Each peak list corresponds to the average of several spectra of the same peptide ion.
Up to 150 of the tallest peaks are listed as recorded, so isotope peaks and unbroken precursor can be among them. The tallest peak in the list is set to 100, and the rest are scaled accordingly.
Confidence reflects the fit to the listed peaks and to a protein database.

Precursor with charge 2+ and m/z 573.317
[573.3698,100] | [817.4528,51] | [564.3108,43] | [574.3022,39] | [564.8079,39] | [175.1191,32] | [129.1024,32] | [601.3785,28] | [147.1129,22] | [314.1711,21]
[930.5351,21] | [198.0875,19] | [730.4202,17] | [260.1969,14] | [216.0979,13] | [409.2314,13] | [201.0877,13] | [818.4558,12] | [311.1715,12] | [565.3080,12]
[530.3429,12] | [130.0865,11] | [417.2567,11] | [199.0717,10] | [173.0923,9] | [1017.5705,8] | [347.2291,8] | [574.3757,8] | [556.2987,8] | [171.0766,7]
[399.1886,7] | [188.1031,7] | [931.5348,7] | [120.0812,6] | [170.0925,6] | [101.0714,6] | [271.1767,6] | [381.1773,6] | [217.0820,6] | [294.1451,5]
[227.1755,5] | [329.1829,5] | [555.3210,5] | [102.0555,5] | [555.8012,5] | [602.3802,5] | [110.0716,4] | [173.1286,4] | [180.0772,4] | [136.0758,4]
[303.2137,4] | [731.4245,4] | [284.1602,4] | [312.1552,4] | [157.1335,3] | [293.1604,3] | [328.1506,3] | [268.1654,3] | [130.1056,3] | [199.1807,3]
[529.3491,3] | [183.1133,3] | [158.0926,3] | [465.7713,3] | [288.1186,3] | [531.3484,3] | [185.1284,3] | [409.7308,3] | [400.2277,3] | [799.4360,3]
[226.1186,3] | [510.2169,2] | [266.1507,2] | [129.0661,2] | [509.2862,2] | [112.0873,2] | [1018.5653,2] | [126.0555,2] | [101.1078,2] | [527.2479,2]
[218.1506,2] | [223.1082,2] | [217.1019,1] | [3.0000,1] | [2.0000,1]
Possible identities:
1) QSISEAINKR 0.99
Mods: none
Formula: C47H84N16O17
Calculated monoisotopic mass: 1144.6200 Da
Share of listed intensity explained: 58%
Protein's organism: Escherichia coli
Fragment annotation: a1 at 101.0714; imm(K) at 101.1078; imm(E) at 102.0555; imm(R-NH3) at 112.0873; int AI-CO at 157.1335; y1-NH3 at 158.0926; int EA-CO at 173.0923; y1 at 175.1191; int AI at 185.1284; a2 at 188.1031; b2-H2O at 198.0875; b2-NH3 at 199.0717; int EA at 201.0877; b2 at 216.0979; int SE at 217.0820; b2 iso1 at 217.1019; int SEA at 288.1186; y2 at 303.2137; b3-H2O at 311.1715; b3-NH3 at 312.1552; int EAI at 314.1711; b3 at 329.1829; b4-NH3 at 399.1886; y3-NH3 at 400.2277; y7++ at 409.2314; y7++ iso1 at 409.7308; y3 at 417.2567; y8++ at 465.7713; y9++ at 509.2862; b5-H2O at 527.2479; y4 at 530.3429; y4 iso1 at 531.3484; prec-H2O++ at 564.3108; prec-H2O++ iso1 at 564.8079; prec-H2O++ iso2 at 565.3080; y5 at 601.3785; y5 iso1 at 602.3802; y6 at 730.4202; y6 iso1 at 731.4245; y7-H2O at 799.4360; y7 at 817.4528; y7 iso1 at 818.4558; y8 at 930.5351; y8 iso1 at 931.5348; y9 at 1017.5705; y9 iso1 at 1018.5653

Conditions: Sample origin: Escherichia coli. Fragmentation type: HCD.